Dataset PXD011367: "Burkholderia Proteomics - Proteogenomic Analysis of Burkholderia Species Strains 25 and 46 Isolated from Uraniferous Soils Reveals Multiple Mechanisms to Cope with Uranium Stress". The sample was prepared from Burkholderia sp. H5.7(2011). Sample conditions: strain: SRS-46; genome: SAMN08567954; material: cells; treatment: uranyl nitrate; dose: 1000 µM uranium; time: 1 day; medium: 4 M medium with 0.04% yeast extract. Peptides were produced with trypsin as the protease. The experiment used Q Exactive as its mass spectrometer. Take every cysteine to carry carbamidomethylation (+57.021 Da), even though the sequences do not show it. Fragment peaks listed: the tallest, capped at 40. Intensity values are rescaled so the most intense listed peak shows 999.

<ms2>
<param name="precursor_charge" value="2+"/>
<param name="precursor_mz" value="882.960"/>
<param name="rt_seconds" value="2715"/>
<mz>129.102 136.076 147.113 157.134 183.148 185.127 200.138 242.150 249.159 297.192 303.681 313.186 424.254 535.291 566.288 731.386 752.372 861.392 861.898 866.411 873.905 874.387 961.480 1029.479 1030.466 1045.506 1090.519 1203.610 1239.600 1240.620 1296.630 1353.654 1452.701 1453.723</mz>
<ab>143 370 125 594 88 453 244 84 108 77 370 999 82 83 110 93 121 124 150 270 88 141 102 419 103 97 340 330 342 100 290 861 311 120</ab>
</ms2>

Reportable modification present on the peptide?
No modification to report.

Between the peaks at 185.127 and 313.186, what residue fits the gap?
It works out to 128.059, which fits glutamine (Q) (residue mass 128.059).

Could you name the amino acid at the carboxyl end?
Lysine (K).

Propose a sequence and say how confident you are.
{"AIQVGGPIYNWNAYAK": "99%"}

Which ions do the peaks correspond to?
y1-H2O 129.102; Imm-Y 136.076; y1 147.113; a2 157.134; b2 185.127; y2-H2O 200.138; int IQ 242.150; b3 313.186; y5 566.288; y6 752.372; y7 866.411; y8 1029.479; y10 1239.600; y11 1296.630; y12 1353.654; y13 1452.701